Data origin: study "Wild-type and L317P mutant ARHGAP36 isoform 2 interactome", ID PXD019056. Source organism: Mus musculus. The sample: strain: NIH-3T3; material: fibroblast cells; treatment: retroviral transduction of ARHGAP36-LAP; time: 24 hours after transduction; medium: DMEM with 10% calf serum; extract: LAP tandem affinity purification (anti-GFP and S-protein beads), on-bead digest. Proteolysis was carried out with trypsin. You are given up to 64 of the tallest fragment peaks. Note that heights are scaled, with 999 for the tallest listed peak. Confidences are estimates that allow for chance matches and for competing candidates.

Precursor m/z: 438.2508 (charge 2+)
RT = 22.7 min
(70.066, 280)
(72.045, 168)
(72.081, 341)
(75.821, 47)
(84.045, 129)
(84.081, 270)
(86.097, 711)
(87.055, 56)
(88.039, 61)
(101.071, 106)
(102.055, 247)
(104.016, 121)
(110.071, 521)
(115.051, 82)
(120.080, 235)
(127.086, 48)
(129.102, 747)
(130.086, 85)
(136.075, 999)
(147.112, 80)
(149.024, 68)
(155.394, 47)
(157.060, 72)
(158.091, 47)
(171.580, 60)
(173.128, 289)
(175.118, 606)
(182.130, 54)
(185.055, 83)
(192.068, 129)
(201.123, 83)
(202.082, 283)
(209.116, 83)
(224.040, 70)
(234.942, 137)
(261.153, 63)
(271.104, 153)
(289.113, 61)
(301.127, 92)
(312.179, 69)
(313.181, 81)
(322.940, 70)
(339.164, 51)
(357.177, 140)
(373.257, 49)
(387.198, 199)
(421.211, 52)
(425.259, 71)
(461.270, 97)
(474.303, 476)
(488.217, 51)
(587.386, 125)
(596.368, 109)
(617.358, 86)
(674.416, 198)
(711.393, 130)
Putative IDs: {"SNSITVVR": "99%"}
Modifications: none; Chemical formula: C36H66N12O13; Monoisotopic mass: 874.4872 Da; Precursor error: -0.2 ppm; Share of listed intensity explained: 32%; Cleavages seen: 5 of 7; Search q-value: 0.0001; Taxon: Mus musculus; Order taken from the database: S1-N2
Ions assigned: 72.08: Imm-V | 86.10: Imm-L/I | 87.06: Imm-N | 158.09: y_1-NH3 | 175.12: y_1 | 185.06: b_2-NH3 | 202.08: b_2 | 271.10: b_3-H2O | 289.11: b_3 | 373.26: y_3 | 474.30: y_4 | 587.39: y_5 | 674.42: y_6